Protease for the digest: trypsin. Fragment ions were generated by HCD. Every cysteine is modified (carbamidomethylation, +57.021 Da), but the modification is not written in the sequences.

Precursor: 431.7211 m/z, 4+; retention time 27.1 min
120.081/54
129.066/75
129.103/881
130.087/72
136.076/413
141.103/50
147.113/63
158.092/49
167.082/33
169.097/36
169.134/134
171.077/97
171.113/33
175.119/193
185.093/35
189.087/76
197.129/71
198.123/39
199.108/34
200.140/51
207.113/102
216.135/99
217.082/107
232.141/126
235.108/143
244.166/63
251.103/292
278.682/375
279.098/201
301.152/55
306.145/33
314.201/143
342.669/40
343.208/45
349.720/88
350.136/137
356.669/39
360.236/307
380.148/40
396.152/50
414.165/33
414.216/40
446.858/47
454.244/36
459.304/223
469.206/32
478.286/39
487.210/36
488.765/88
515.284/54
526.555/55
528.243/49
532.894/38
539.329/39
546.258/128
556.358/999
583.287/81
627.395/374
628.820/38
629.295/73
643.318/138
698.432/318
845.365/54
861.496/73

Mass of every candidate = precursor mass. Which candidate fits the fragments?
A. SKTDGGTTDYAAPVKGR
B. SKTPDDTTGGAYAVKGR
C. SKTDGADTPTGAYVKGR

A

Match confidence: 98%
Identified fragments:
136.076,immonium Y
141.103,internal AP-CO
158.092,y1-NH3
169.097,internal AP
169.134,internal PV-CO
175.119,y1
189.087,internal TD-CO
197.129,internal PV
198.123,b2-H2O
199.108,b2-NH3
207.113,internal YA-CO
216.135,b2
217.082,internal TD
232.141,y2
235.108,internal YA
251.103,internal DY-CO
278.682,y5++
279.098,internal DY
306.145,internal YAA
314.201,y6++
343.208,y3-NH3
349.720,y7++
350.136,internal DYA
360.236,y3
380.148,internal TDY
459.304,y4
488.765,y9++
528.243,b6-H2O
539.329,y5-NH3
546.258,b6
556.358,y5
627.395,y6
629.295,b7-H2O
698.432,y7
845.365,b9-H2O
861.496,y8